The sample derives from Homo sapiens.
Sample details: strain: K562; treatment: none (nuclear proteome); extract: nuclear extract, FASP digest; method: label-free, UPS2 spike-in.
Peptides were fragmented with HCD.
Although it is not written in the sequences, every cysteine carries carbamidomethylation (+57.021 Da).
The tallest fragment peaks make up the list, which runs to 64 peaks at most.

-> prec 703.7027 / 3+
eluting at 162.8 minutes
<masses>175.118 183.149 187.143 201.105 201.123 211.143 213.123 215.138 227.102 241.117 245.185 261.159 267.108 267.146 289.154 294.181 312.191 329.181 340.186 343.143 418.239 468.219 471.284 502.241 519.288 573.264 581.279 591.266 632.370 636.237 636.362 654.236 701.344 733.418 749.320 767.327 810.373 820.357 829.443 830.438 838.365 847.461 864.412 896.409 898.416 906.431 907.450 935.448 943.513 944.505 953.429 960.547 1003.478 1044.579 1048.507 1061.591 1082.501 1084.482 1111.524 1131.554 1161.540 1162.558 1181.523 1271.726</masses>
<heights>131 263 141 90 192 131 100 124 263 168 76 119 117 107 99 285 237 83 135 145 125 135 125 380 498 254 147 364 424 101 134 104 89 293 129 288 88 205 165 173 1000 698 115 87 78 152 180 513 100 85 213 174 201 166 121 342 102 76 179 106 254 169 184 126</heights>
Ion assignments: y1 +R at 175.118 | y4 +AAT at 418.239 | y5 +T at 519.288 | y6 +I at 632.370 | y7 +T at 733.418 | y8 +N at 847.461 | y9 +L at 960.547 | y10 +T at 1061.591 | y12 +PI at 1271.726 | y12(2+) at 636.362 | b2 +EH at 267.108 | b7 at 767.327 | b8 +A at 838.365 | b10 +PI at 1048.507 | y8-H2O at 829.443 | y8-NH3 at 830.438 | y9-NH3 at 943.513 | b6-H2O at 636.237 | b7-H2O at 749.320 | b8-H2O at 820.357 | a8 at 810.373 | int(PI-CO) at 183.149 | int(IT-CO) at 187.143 | int(SL) at 201.123 | int(PI) at 211.143 | int(IT) at 215.138 | int(PIT-H2O) at 294.181 | int(PIT) at 312.191 | int(TLN) at 329.181
Peptide: EHANDSLAPITLNTITAATR
How sure: 99%
Other contenders: none found
Calculated mass: 2108.0862 Da
Error: +0.0 ppm
Intensity explained: 54%
Organism: Homo sapiens
Neutral mass: 2108.086 Da